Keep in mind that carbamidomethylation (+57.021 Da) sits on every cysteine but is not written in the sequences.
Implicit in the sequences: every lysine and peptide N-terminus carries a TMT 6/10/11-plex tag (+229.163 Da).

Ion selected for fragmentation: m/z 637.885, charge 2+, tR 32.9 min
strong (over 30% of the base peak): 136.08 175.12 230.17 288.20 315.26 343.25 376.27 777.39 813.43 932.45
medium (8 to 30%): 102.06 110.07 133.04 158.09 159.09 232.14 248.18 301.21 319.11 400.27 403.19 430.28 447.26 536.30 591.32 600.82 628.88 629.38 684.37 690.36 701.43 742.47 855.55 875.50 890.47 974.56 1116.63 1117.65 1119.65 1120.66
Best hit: AVSAALLTGSR
Est. probability: 0.99
Mods: only the fixed ones
Molecular formula: C52[13C]4H100N15[15N]O17
Calculated mass: 1273.7557 Da
Bond coverage: 6 of 10
Order taken from the database: S3-A5, T8-S10
Matched peaks: 230.17 (cleaved tag) | 175.12 (y1) | 629.38 (b5) | 301.21 (b1) | 742.47 (b6) | 400.27 (b2) | 628.88 (parent-H2O++) | 158.09 (y1-NH3) | 974.56 (y10) | 875.50 (y9) | 403.19 (y4-NH3) | 855.55 (b7)

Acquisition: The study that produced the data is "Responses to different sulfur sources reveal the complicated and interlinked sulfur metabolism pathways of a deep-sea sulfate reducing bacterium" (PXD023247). The sample analysed here came from Oceanidesulfovibrio marinus. The protease here was trypsin. Which instrument and fragmentation? Q Exactive Plus and HCD.